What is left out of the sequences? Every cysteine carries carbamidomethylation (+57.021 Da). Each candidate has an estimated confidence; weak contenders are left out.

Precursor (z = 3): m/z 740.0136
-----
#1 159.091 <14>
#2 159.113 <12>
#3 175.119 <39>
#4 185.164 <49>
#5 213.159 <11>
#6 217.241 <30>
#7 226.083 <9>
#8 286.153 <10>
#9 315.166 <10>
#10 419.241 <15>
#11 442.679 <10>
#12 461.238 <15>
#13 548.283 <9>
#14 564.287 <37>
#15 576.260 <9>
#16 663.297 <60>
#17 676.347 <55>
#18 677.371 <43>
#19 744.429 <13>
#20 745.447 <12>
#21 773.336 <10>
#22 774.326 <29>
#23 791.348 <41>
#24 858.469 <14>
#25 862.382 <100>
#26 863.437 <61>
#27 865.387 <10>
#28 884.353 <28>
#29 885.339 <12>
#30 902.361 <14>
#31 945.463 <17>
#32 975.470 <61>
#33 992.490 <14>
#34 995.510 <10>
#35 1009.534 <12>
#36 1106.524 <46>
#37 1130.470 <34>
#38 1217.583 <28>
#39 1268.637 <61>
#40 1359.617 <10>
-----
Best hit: VWNNDDGTVEILAQSDNAEK
Confidence: 99%
Not ruled out: none in contention
Modified residues: none
Chemical formula: C93H144N26O37
Calculated mass: 2217.0186 Da
Mass error: +0.2 ppm
Bond coverage: 9 of 19
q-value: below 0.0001
Protein match: acylphosphatase (IGS65_000160, A0AAX1K2J9)
Residues: 35-54
Protein's organism: Streptococcus mutans
Measured neutral mass: 2217.019 Da
Order taken from the database: V1-W2, N3-T8, V9-E10, N17-K20
Fragment assignments: 461.238 (y4); 576.260 (y5); 663.297 (y6); 791.348 (y7); 862.382 (y8); 975.470 (y9); 286.153 (b2); 902.361 (b8); 1130.470 (b10); 773.336 (y7-H2O); 774.326 (y7-NH3); 884.353 (b8-H2O); 885.339 (b8-NH3); 159.091 (imm W)

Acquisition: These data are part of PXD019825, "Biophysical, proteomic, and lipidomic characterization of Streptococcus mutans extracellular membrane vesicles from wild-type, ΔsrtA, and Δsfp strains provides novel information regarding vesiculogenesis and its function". The biological source of the sample is Streptococcus mutans serotype C. Conditions of this sample: material: cytoplasmic membrane; medium: Terleckyj defined medium; genotype: sfp deletion. Enzyme: trypsin. Analysis was carried out on Q Exactive HF.